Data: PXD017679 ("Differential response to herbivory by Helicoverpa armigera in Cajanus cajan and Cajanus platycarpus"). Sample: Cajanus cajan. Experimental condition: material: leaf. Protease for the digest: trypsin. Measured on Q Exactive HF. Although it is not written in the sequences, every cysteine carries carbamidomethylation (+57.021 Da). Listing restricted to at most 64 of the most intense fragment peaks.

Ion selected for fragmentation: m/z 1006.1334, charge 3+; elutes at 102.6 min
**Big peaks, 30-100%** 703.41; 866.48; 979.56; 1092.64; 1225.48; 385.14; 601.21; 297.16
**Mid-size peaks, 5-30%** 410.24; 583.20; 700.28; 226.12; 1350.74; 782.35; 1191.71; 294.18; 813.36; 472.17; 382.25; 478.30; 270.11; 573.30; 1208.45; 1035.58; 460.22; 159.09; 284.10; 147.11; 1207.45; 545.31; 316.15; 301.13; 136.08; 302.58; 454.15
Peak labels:
| m/z | ion |
|---|---|
| 147.11 | y1+ |
| 294.18 | y2+ |
| 478.30 | y4+ |
| 703.41 | y6+ |
| 866.48 | y7+ |
| 979.56 | y8+ |
| 1092.64 | y9+ |
| 1191.71 | y10+ |
| 301.13 | b2+ |
| 1225.48 | b11+ |
| 284.10 | b2-NH3+ |
| 1208.45 | b11-NH3+ |
| 226.12 | PQ internal |
| 270.11 | PGD internal |
| 297.16 | QAP internal |
| 316.15 | SEV internal |
| 385.14 | PGDD internal |
| 410.24 | PQAI internal |
| 460.22 | YPQA internal |
| 472.17 | PGDDS internal |
| 601.21 | PGDDSE internal |
| 136.08 | Y immonium |
| 159.09 | W immonium |
Putative IDs:
- WNYDGSSTDQAPGDDSEVILYPQAIFK (confidence 90%)
Modified residues: none; Molecular formula: C135H194N32O47; Calculated monoisotopic mass: 3015.3774 Da; Error: +0.3 ppm; Intensity explained: 81%; Bond coverage: 10 of 26; From protein: Glutamine synthetase (KK1_041929, A0A151R2V9); Residues the ladder does not order: W1-N2, Y3-A11, P12-E17, P22-Q23, A24-I25